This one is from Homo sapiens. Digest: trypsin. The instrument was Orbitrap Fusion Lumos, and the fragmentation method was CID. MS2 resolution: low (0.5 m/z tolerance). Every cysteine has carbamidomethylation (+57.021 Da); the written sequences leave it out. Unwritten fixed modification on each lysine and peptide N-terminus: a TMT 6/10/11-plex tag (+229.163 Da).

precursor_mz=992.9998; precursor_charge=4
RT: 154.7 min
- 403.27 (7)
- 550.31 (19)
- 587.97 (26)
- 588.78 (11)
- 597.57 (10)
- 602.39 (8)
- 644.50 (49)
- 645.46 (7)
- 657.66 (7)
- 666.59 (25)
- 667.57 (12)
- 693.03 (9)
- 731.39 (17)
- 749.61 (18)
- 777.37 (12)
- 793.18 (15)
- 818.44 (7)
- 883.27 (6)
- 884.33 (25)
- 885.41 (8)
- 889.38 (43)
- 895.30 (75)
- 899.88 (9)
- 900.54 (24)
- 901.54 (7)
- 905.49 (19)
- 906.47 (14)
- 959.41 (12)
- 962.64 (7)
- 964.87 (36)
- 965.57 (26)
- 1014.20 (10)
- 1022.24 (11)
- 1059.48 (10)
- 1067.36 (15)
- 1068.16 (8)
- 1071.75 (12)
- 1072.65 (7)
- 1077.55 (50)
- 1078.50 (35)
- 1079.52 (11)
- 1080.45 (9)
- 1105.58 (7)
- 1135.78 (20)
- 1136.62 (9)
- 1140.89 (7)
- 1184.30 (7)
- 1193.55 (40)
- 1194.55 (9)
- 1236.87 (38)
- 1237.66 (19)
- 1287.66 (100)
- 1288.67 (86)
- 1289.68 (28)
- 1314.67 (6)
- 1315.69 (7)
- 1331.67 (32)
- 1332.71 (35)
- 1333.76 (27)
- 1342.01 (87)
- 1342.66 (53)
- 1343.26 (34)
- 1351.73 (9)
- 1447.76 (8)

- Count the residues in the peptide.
  34 residues long.

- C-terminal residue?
  Arginine [R].

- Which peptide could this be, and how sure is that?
  QMLESSGDPLPLSDQDVEPVLSAPESLQNLFNNR
Estimated probability: 99%
Other candidates: none

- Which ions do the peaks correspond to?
  b(10) 1287.66, y(24)(2+) 1342.01, b(10) 13C 1288.67, b(8) 1077.55, b(10)(2+) 644.50, y(21)(2+) 1193.55, y(22)(2+) 1236.87, y(17)(2+) 964.87, b(8) 13C 1078.50, y(11) 1331.67, b(9)(2+) 587.97, y(11)(2+) 666.59, y(20)(2+) 1135.78, y(7) or b(6) 905.49, y(4) 550.31, b(12)(2+) 749.61, b(4) 731.39, y(6) 777.37, y(19)(2+) 1071.75, b(8)-H2O 1059.48, y(18)(2+) 1014.20, b(11)(2+) or y(12)-H2O(2+) 693.03, b(3) 602.39, b(7) 962.64, y(3) 403.27, b(5) 818.44, y(9) 1105.58, y(11)-NH3 1314.67

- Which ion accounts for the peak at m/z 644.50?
  For m/z 644.50, the assignment is b(10)(2+): the first 10 residues (QMLESSGDPL), charge 2+.

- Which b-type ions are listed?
  b3, b4, b5, b7, b8, b9, b10 and b12.

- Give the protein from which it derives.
  Protein virilizer homolog (VIRMA, Q69YN4), residues 1482 to 1515.